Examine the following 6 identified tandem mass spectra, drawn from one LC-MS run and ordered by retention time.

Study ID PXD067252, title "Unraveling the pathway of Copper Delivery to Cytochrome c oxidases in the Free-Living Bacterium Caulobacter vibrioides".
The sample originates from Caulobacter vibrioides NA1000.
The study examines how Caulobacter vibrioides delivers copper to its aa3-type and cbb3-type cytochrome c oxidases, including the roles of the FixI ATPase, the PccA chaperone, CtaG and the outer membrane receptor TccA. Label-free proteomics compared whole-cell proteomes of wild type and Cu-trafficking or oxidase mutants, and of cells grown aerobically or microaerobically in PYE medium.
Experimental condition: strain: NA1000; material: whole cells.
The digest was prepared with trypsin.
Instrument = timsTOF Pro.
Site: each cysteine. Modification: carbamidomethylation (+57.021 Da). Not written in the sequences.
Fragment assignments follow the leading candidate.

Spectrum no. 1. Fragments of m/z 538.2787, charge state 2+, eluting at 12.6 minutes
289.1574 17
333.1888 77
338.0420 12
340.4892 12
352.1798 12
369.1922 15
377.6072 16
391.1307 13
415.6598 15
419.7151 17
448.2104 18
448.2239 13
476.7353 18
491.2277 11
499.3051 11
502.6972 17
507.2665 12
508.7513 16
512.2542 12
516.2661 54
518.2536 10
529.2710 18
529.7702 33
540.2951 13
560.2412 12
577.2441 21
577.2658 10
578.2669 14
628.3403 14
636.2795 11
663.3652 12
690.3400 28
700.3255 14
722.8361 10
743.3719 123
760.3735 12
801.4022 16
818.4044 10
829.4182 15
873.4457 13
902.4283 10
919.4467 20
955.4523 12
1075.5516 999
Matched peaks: 333.1888 (y3); 448.2104 (y4); 577.2658 (y5); 690.3400 (y6); 499.3051 (b5); 628.3403 (b6); 743.3719 (b7); 560.2412 (y5-NH3); 829.4182 (y7-NH3); 369.1922 (b4-NH3); 529.2710 (precursor-H2O++); 529.7702 (precursor-NH3++); 1075.5516 (precursor)
Interpretation: AGTRLEDGTR (prob. 0.90)
Modifications: none; Theoretical neutral mass: 1074.5418 Da; Protein match: TonB-dependent outer membrane receptor (CCNA_01034, A0A0H3C8G9); Observed mass: 1074.543 Da

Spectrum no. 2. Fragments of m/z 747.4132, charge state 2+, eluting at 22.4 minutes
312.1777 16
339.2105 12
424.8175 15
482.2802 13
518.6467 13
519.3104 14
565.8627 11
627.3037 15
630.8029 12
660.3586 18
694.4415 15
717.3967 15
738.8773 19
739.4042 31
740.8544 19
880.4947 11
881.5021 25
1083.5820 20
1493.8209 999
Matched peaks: 312.1777 (y2); 482.2802 (y4); 694.4415 (y6); 880.4947 (y8); 1083.5820 (b11); 660.3586 (b13++); 1493.8209 (precursor)
Interpretation: ATVADRDAIVAVHR (prob. 0.90)
Modifications: none; Theoretical neutral mass: 1492.8110 Da; Protein match: RimI-like acetyltransferase (CCNA_01681, A0A0H3C8J2); Observed mass: 1492.812 Da

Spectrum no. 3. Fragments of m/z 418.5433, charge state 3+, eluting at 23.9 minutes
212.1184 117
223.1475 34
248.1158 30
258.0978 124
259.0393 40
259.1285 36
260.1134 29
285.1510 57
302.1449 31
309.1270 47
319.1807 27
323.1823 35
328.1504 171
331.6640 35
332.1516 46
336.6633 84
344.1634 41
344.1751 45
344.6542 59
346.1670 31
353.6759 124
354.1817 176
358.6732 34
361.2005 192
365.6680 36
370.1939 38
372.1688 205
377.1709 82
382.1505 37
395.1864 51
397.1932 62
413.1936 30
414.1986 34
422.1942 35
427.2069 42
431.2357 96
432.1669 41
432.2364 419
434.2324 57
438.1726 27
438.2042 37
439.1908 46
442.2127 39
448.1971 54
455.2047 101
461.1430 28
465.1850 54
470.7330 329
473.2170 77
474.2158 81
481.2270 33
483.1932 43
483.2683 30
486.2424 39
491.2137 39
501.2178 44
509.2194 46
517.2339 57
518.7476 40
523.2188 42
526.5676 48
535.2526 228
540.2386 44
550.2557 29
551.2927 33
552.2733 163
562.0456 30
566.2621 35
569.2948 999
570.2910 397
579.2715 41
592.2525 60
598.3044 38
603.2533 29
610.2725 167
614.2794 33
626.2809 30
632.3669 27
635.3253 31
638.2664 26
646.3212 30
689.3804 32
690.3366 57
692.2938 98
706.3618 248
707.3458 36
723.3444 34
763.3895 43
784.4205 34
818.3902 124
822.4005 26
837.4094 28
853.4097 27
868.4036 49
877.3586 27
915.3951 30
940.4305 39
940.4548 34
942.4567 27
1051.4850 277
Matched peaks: 361.2005 (y2); 432.2364 (y3); 569.2948 (y4); 285.1510 (y4++); 706.3618 (y5); 353.6759 (y5++); 853.4097 (y6); 427.2069 (y6++); 940.4548 (y7); 470.7330 (y7++); 535.2526 (y8++); 822.4005 (b7); 344.1751 (y2-NH3); 552.2733 (y4-NH3); 1051.4850 (y8-H2O); 438.2042 (b8-H2O++); 372.1688 (internal SFH); 395.1864 (internal HAW); 422.1942 (internal FHH)
Interpretation: ALESFHHAWR (prob. 0.99)
Modifications: none; Theoretical neutral mass: 1252.6101 Da; Protein match: Aminopeptidase N (pepN, P37893); Observed mass: 1252.608 Da

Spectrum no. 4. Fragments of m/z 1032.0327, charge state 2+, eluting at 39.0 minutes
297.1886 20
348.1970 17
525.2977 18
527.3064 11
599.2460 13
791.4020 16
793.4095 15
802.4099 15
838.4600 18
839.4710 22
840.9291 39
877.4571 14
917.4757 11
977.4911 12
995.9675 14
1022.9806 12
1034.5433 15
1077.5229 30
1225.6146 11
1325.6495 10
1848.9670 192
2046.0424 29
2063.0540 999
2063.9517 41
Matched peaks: 791.4020 (y8); 977.4911 (y9); 1225.6146 (y11); 840.9291 (y15++); 1848.9670 (y17); 838.4600 (b8); 2063.0540 (precursor)
Interpretation: VDPAKDLVFTWNGTTSGVR (prob. 0.90)
Modifications: none; Theoretical neutral mass: 2062.0484 Da; Protein match: phosphoserine transaminase (CCNA_03323, A0A0H3CCZ2); Observed mass: 2062.051 Da

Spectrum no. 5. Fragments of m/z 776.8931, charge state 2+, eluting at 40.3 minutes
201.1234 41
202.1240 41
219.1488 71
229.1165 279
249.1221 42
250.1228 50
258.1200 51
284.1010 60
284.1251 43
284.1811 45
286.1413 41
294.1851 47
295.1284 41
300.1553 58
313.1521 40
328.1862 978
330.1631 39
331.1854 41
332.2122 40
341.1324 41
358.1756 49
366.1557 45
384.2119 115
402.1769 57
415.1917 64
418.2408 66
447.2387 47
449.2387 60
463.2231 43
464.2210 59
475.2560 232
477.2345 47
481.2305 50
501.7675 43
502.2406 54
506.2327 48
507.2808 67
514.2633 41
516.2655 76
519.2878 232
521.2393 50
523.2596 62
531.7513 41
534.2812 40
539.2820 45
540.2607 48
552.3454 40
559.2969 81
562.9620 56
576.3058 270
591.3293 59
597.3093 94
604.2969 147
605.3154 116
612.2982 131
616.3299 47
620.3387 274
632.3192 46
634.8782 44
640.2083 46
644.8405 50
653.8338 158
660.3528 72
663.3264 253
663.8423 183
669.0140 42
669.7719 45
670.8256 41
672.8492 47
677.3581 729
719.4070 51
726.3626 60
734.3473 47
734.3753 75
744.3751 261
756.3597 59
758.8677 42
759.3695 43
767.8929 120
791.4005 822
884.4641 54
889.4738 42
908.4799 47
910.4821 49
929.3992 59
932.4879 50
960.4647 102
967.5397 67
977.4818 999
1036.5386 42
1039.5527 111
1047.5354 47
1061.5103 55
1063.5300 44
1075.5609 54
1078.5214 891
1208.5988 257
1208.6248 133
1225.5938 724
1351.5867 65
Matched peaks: 418.2408 (y4); 519.2878 (y5); 620.3387 (y6); 677.3581 (y7); 791.4005 (y8); 977.4818 (y9); 1078.5214 (y10); 1225.5938 (y11); 229.1165 (b2); 328.1862 (b3); 475.2560 (b4); 576.3058 (b5); 960.4647 (y9-NH3); 1061.5103 (y10-NH3); 604.2969 (y11-H2O++); 653.8338 (y12-H2O++); 744.3751 (b6-H2O); 201.1234 (a2); 767.8929 (precursor-H2O++); 249.1221 (internal FT); 402.1769 (internal TWN)
Interpretation: DLVFTWNGTTSGVR (prob. 0.99)
Modifications: none; Theoretical neutral mass: 1551.7682 Da; Protein match: phosphoserine transaminase (CCNA_03323, A0A0H3CCZ2); Observed mass: 1551.772 Da

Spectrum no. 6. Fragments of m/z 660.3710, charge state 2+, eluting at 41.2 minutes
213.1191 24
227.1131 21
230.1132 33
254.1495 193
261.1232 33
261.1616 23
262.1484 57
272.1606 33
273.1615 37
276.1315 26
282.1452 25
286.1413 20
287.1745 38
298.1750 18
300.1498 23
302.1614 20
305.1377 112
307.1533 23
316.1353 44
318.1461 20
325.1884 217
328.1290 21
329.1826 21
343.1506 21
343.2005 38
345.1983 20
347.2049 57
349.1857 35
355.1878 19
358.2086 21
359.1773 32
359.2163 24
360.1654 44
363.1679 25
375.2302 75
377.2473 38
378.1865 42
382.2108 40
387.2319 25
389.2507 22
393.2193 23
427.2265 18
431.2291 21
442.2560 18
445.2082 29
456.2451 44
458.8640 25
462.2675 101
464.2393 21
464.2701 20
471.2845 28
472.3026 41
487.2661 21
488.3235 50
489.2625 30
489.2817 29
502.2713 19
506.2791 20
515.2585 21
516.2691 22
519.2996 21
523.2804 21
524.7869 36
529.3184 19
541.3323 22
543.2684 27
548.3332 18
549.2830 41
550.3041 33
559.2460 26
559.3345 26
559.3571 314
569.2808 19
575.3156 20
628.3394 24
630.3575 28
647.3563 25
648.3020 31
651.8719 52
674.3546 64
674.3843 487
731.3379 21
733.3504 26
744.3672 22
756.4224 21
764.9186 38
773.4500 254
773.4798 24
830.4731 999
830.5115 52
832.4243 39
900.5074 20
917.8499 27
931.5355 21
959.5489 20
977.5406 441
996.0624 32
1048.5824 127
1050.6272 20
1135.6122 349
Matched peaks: 262.1484 (y2); 375.2302 (y3); 488.3235 (y4); 559.3571 (y5); 674.3843 (y6); 773.4500 (y7); 387.2319 (y7++); 830.4731 (y8); 977.5406 (y9); 489.2817 (y9++); 1048.5824 (y10); 524.7869 (y10++); 1135.6122 (y11); 272.1606 (b3); 343.2005 (b4); 832.4243 (b9); 358.2086 (y3-NH3); 471.2845 (y4-NH3); 329.1826 (y6-NH3++); 756.4224 (y7-NH3); 959.5489 (y9-H2O); 254.1495 (b3-H2O); 325.1884 (b4-H2O); 628.3394 (b7-H2O); 286.1413 (internal VDA); 363.1679 (internal SAFG)
Interpretation: ALSAFGVDAIISR (prob. 0.99)
Modifications: none; Theoretical neutral mass: 1318.7245 Da; Protein match: aminomethyltransferase (gcvT, A0A0H3CD57); Observed mass: 1318.727 Da